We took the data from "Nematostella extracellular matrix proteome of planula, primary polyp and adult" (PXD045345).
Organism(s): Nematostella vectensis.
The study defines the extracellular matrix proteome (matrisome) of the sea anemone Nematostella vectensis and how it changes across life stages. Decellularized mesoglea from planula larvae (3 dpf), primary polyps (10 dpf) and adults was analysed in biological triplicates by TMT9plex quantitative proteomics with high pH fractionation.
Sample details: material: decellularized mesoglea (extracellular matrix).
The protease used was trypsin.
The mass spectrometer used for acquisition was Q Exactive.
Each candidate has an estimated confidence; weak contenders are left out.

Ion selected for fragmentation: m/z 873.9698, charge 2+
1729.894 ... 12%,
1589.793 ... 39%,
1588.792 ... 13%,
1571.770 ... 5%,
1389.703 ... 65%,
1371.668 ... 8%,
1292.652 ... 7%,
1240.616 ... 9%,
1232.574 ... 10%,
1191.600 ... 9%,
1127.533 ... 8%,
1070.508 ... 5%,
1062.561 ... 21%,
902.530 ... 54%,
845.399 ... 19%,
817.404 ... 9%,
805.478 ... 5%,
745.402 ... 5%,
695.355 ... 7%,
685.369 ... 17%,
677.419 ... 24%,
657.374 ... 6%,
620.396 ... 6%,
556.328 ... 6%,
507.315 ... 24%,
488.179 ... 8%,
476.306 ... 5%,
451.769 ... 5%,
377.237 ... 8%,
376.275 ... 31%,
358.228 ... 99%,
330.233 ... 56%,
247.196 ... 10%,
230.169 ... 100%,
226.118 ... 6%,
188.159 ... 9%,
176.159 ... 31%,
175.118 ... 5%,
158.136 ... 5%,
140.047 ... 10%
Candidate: [+229.1629]-QPTEC[+57.0215]PQGLMK[+229.1629]
Assignment confidence: 0.99
Alternative assignments: none
Mods: a TMT 6/10/11-plex tag on the N-terminus, carbamidomethylation on C5 and a TMT 6/10/11-plex tag on K11; Intensity explained: 78%; Bonds covered: 10 of 10; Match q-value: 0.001; Source protein: EGF-like domain-containing protein (NEMVEDRAFT_v1g216821, A7SSL3); Protein positions: 184-194; Species: Nematostella vectensis; Precursor neutral mass: 1745.925 Da
Identified fragments: 376.275 is y1, 507.315 is y2, 620.396 is y3, 677.419 is y4, 805.478 is y5, 902.530 is y6, 451.769 is y6++, 1062.561 is y7, 1191.600 is y8, 1292.652 is y9, 1389.703 is y10, 695.355 is y10++, 358.228 is b1, 556.328 is b3, 685.369 is b4, 845.399 is b5, 1070.508 is b7, 1127.533 is b8, 1240.616 is b9, 1371.668 is b10, 330.233 is a1, 657.374 is a4, 817.404 is a5, 226.118 is internal-PQ, 488.179 is internal-PTEC[+57.0215], 230.169 is whole tag